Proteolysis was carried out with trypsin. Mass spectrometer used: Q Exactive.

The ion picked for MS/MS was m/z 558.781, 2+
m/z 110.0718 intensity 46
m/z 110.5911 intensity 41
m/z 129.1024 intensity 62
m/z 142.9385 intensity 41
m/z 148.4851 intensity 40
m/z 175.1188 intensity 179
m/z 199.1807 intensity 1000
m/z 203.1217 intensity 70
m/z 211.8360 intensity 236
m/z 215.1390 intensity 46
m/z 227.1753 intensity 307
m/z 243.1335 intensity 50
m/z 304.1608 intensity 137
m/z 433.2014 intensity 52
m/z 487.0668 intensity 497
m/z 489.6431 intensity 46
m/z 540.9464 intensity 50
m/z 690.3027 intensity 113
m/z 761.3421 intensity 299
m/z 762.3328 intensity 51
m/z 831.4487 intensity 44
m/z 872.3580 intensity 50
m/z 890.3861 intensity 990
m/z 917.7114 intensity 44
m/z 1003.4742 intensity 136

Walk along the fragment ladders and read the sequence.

Precursor m/z = 558.781, charge = 2+, neutral mass = 1115.547 Da.

Take water plus a proton (19.018) as the start and read the y series from the C-terminus:
y1 175.1188: +156.1010 = R
y2 304.1608: +129.0420 = E
y3 433.2014: +129.0406 = E
y5 690.3027: +257.1013 = tentatively A + W, or E + Q, order unknown
y6 761.3421: +71.0394 = A
y7 890.3861: +129.0440 = E
y8 1003.4742: +113.0881 = L/I
Going from the last y ion to the whole peptide (MH+): 113.08 = L/I

What the steps support is LLEA[257.1013 Da]EER; they leave the rest open. L stands for leucine or isoleucine, which have the same mass.

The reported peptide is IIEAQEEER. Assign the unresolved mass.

- QE: calculated 257.101, observed 257.1013
Whole peptide: calculated 1115.546 Da, measured 1115.547.

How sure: 0.99
Assigned peaks: 175.12 is y1, 199.18 is a2, 215.14 is int IE-CO, 227.18 is b2, 243.13 is int IE, 304.16 is y2, 433.20 is y3, 690.30 is y5, 761.34 is y6, 890.39 is y7, 1003.47 is y8